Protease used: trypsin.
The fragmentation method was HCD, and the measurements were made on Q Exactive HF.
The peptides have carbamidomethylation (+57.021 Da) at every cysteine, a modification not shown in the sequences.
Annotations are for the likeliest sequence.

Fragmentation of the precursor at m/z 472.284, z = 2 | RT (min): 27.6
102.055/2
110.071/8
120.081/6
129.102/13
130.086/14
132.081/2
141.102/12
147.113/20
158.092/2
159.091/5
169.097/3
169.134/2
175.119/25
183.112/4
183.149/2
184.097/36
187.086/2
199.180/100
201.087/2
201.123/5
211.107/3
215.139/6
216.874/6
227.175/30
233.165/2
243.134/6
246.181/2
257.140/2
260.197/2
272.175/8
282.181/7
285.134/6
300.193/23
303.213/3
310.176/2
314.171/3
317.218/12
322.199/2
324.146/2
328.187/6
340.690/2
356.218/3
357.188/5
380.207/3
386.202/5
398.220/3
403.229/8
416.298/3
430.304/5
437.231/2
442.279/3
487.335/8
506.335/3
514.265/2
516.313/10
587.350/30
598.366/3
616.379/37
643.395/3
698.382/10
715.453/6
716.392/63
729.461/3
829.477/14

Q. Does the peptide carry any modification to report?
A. Yes, namely succinylation on K1.

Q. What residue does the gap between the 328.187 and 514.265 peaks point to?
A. gap=186.078; residue=tryptophan (W); residue mass=186.079

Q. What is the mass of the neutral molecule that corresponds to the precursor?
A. It is 942.553 Da, since (m/z − 1.00728) × 2 gives that value.

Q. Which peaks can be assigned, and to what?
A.
147.113 → y1
260.197 → y2
317.218 → y3
430.304 → y4
616.379 → y5
715.453 → y6
328.187 → b2
514.265 → b3
129.102 → y1-H2O
130.086 → y1-NH3
310.176 → b2-H2O
201.123 → a1
300.193 → a2
159.091 → immonium W

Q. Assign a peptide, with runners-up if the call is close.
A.
* K[Succinyl]VWIGIK | 99%

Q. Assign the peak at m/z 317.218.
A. m/z 317.218, ion y3, the last 3 residues (GIK), charge 1+.

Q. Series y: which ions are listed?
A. y1, y2, y3, y4, y5 and y6.